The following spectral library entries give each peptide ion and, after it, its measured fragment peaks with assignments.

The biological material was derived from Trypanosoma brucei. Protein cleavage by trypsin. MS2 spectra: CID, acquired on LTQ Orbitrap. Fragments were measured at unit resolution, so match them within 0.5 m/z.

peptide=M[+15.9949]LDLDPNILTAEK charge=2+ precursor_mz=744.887
1341.9 : 5
1229.8 : 31
1228.5 : 39 y11+
1212.0 : 5
1142.5 : 5 b10+
1114.5 : 11 y10+ iso1
1113.6 : 39 y10+
1098.1 : 11
1042.6 : 8 b9+ iso1
1041.6 : 16 b9+
1013.6 : 6 a9+
1011.9 : 10
1010.6 : 14
1001.6 : 19 y9+ iso1
1000.5 : 49 y9+
930.8 : 6
929.5 : 12
928.4 : 10 b8+
915.0 : 4
887.6 : 5
886.7 : 47 y8+ iso1
885.5 : 100 y8+
807.1 : 5
806.4 : 4
731.1 : 9
730.1 : 14
728.8 : 7
728.0 : 13
727.2 : 43
722.9 : 9
721.3 : 9
714.9 : 11
713.9 : 6
713.2 : 29
708.6 : 5
704.3 : 4
702.1 : 4
693.0 : 6
692.2 : 11
687.0 : 4
682.7 : 9
674.3 : 10
658.5 : 4
645.5 : 10
638.7 : 4
631.0 : 13
627.1 : 6
624.3 : 4
605.1 : 11 b5+ iso1
604.2 : 46 b5+
587.2 : 5
586.3 : 6 b5-H2O+
574.7 : 5
561.4 : 22 y5+
540.2 : 4
490.6 : 8
489.3 : 16 b4+
473.2 : 5
448.3 : 19 y4+
379.4 : 4
376.2 : 15 b3+
358.2 : 8 b3-H2O+
347.4 : 7 y3+
261.1 : 8 b2+
Reliability: 0.99

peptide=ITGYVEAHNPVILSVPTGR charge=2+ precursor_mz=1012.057
1793.2 : 11
1595.1 : 20 b15+ iso1
1594.1 : 44 b15+
1576.7 : 10 b15-NH3+
1496.0 : 8
1490.1 : 11
1476.9 : 25 b14-H2O+
1408.6 : 15 b13+ iso1
1407.7 : 30 b13+
1390.2 : 17
1380.7 : 11
1372.8 : 14
1361.9 : 27
1360.6 : 43 y13+
1297.1 : 10
1295.6 : 11 b12+ iso1
1294.8 : 39 b12+
1291.8 : 19
1290.8 : 22 y12+ iso1
1289.7 : 70 y12+
1257.0 : 10
1249.4 : 8
1181.6 : 27 b11+
1164.2 : 11
1153.6 : 39 y11+ iso1
1152.5 : 82 y11+
1135.7 : 15 y11-NH3+
1042.6 : 8
1039.9 : 22 y10+ iso1
1038.8 : 58 y10+
997.2 : 16
994.5 : 12
991.6 : 15
986.5 : 11 b9+ iso1
985.5 : 100 b9+
982.1 : 13
971.6 : 8
967.4 : 11 b9-H2O+
963.9 : 9
959.4 : 8
956.3 : 15
955.5 : 9 y18++
906.1 : 11
905.2 : 21 y17++
872.4 : 9 b8+ iso1
871.4 : 34 b8+
843.5 : 27
842.6 : 45 y8+
823.2 : 8
800.7 : 12
795.0 : 25 y15++
736.7 : 25 y14-H2O++
734.3 : 12 b7+
730.5 : 10 y7+ iso1
729.6 : 64 y7+
621.3 : 8
617.6 : 13
616.4 : 44 y6+
533.4 : 9
529.4 : 12 y5+
475.9 : 11
431.3 : 10 y4+ iso1
430.4 : 40 y4+
394.4 : 8
Reliability: 0.99

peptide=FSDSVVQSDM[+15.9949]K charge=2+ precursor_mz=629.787
1112.3 : 4 b10+
1025.5 : 5 y9+ iso1
1024.4 : 16 y9+
1016.6 : 3
1015.7 : 4
966.3 : 3 b9+ iso1
965.3 : 11 b9+
947.4 : 3 b9-H2O+
909.4 : 12 y8+
904.6 : 4
903.5 : 10
902.5 : 14
850.4 : 4 b8+
823.3 : 3 y7+ iso1
822.3 : 11 y7+
804.3 : 9
803.5 : 10
764.3 : 6 b7+ iso1
763.3 : 14 b7+
745.3 : 6 b7-H2O+
724.4 : 16 y6+ iso1
723.3 : 100 y6+
706.5 : 3
705.5 : 3
691.5 : 5
690.4 : 9
659.4 : 6
621.4 : 6
620.7 : 17 prec-H2O++
618.7 : 4
617.3 : 6 b6-H2O+
612.5 : 24
611.7 : 14
608.3 : 5
607.3 : 31 a6+
606.2 : 24 y5-H2O+
599.2 : 7
598.1 : 11
593.6 : 3
588.8 : 9
560.3 : 3
548.0 : 3
537.3 : 4 b5+ iso1
536.2 : 21 b5+
519.2 : 4
518.3 : 20
517.6 : 3
512.9 : 4 y9++
508.5 : 8
500.0 : 6
497.2 : 5 y4+ iso1
496.2 : 39 y4+
490.2 : 5
455.3 : 4 y8++
437.2 : 5 b4+
432.2 : 3
409.2 : 8
360.3 : 9
356.3 : 5
350.2 : 6 b3+
332.3 : 4
294.1 : 10 y2+
243.1 : 4
207.1 : 3 a2+
Reliability: 0.99